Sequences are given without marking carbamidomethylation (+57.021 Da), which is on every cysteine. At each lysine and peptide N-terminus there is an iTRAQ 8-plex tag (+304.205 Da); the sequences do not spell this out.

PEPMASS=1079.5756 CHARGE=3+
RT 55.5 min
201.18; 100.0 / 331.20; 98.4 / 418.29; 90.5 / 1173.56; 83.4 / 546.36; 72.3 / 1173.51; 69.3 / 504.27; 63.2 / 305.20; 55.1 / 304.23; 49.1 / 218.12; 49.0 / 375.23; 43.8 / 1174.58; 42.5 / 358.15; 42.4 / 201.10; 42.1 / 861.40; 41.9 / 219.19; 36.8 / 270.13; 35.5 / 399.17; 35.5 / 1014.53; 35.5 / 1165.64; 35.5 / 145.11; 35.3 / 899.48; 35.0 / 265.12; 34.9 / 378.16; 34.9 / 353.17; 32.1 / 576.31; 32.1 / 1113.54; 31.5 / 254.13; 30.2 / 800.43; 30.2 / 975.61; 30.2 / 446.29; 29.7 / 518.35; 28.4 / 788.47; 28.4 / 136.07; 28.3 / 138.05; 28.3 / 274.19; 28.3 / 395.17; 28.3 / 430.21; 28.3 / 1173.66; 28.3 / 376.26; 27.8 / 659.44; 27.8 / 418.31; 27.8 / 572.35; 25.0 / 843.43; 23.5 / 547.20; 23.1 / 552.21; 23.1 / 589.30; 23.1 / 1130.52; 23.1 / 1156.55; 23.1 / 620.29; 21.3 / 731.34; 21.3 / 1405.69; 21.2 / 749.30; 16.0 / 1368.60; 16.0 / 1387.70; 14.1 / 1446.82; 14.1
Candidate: LQLEYVDVVFANRPDPNTPMEETVR (0.90)
Mods: only the fixed ones
Formula: C136[13C]7H226N37[15N]O45S
Monoisotopic mass: 3235.6490 Da
Mass error: +17.3 ppm
Share of listed intensity explained: 26%
Cleavages seen: 9 of 24
From protein: Voltage-gated potassium channel subunit beta-2 (Kcnab2, P62483)
Neutral mass: 3235.705 Da
Residues whose order the peaks leave open: L1-Q2, Y5-D7, V8-D15, P16-T18, P19-E21, V24-R25
Fragment assignments: [(136.07, "imm(Y)"), (274.19, "y2"), (358.15, "internal PME"), (375.23, "y3"), (504.27, "y4"), (546.36, "b2"), (659.44, "b3"), (788.47, "b4"), (861.40, "y7"), (1156.55, "y10-NH3"), (1165.64, "b7"), (1173.56, "y10"), (1368.60, "y12-NH3")]

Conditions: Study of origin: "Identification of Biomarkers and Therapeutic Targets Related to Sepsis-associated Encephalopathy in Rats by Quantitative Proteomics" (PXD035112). Sample organism: Rattus norvegicus. Sample conditions: strain: Sprague-Dawley; material: whole brain tissue; time: 24 h after surgery; mixed groups: cecal ligation and puncture sepsis and sham surgery. Digested with trypsin. The peptides were measured on TripleTOF 5600.